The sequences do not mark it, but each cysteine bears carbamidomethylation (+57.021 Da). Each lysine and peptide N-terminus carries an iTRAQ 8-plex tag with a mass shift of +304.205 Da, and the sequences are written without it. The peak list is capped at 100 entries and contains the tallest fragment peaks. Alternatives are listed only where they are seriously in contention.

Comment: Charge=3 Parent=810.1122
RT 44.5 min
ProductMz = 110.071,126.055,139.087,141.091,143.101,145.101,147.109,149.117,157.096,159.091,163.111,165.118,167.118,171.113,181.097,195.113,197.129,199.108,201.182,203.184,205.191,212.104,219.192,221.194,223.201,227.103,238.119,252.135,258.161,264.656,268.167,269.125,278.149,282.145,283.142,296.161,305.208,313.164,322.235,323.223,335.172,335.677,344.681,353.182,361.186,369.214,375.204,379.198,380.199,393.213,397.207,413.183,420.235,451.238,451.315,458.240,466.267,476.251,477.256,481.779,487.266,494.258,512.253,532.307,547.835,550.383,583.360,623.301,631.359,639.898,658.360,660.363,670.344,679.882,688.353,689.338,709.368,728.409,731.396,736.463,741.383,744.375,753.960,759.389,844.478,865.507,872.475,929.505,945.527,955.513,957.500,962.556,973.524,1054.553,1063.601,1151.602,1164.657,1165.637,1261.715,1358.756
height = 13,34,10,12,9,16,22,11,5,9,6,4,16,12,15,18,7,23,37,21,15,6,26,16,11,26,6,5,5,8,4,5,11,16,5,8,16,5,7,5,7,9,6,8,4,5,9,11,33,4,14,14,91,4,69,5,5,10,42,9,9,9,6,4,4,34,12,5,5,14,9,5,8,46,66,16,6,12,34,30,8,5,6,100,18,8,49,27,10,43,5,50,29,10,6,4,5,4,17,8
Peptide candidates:
- DGPNALTPPPTTPEWVK	secure
Mods: only the fixed ones
Elemental formula: C97[13C]14H174N26[15N]2O32
Monoisotopic mass: 2427.3259 Da
Bond coverage: 15 of 16
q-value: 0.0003
Measured neutral mass: 2427.315 Da
Annotated peaks: {"451.315": "y1", "550.383": "y2", "736.463": "y3", "865.507": "y4", "962.556": "y5", "481.779": "y5(2+)", "1063.601": "y6", "532.307": "y6(2+)", "1164.657": "y7", "1261.715": "y8", "631.359": "y8(2+)", "1358.756": "y9", "679.882": "y9(2+)", "728.409": "y10(2+)", "420.235": "b1", "477.256": "b2", "688.353": "b4", "759.389": "b5", "872.475": "b6", "973.524": "b7", "945.527": "y5-NH3", "670.344": "b4-H2O", "741.383": "b5-H2O", "955.513": "b7-H2O", "660.363": "a4", "731.396": "a5", "844.478": "a6", "167.118": "int(PP-CO)", "171.113": "int(TP-CO)", "181.097": "int(TP-H2O)", "195.113": "int(PP)", "199.108": "int(TP)", "212.104": "int(PN)", "227.103": "int(PE)", "269.125": "int(GPN)", "278.149": "int(TPP-H2O)", "296.161": "int(TPP)", "393.213": "int(TPPP)", "397.207": "int(PPTT)", "413.183": "int(PEW)", "494.258": "int(PPPTT)", "623.301": "int(PPTTPE)", "159.091": "immonium W"}

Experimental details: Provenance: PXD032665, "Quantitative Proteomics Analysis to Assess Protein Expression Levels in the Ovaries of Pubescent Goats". The analysed material came from Capra hircus. Sample details: strain: Anhui white goat; material: ovary; itraq mix: prepubertal and pubertal ovaries. Digestion of the proteins employed trypsin. The measurements were made on Q Exactive HF.